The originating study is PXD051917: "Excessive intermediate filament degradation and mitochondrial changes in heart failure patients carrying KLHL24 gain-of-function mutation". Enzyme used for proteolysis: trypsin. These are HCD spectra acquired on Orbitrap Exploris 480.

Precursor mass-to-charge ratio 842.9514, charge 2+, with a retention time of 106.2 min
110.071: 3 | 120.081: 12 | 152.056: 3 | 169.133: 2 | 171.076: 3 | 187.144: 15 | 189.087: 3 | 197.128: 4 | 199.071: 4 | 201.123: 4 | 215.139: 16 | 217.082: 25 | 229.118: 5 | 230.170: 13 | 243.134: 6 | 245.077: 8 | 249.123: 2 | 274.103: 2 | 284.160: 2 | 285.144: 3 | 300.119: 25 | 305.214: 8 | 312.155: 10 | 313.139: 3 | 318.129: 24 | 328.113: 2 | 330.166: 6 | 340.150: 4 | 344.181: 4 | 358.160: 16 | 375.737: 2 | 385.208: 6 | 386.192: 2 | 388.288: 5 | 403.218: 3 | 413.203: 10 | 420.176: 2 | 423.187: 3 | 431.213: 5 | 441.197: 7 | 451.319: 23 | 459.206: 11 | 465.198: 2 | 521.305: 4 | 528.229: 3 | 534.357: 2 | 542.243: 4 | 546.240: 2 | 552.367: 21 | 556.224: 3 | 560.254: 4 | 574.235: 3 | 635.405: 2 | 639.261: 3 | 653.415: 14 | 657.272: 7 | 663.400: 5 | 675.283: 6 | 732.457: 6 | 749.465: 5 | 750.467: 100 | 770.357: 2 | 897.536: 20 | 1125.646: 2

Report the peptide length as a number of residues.
12 residues in total.

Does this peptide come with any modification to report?
Yes, a TMTpro tag on K12.

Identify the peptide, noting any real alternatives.
TDTLEDLFPTTK(tmtpro)
Probability: 99%

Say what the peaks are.
mz,ion
451.319,y1
552.367,y2
653.415,y3
750.467,y4
897.536,y5
1125.646,y7
217.082,b2
318.129,b3
431.213,b4
560.254,b5
675.283,b6
534.357,y2-H2O
635.405,y3-H2O
732.457,y4-H2O
199.071,b2-H2O
300.119,b3-H2O
413.203,b4-H2O
542.243,b5-H2O
657.272,b6-H2O
770.357,b7-H2O
189.087,a2
403.218,a4
187.144,int. TL-CO
197.128,int. TL-H2O
201.123,int. DL-CO
215.139,int. TL
229.118,int. DL
243.134,int. LE
245.077,int. ED
312.155,int. DTL-H2O
330.166,int. DTL
340.150,int. LED-H2O
344.181,int. TLE
358.160,int. LED
459.206,int. DTLE
120.081,imm F
305.214,intact tag

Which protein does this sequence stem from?
X-ray repair cross-complementing protein 5 (XRCC5, P13010), residues 470 to 481.

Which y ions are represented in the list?
y1, y2, y3, y4, y5 and y7.

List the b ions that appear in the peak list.
b2, b3, b4, b5 and b6.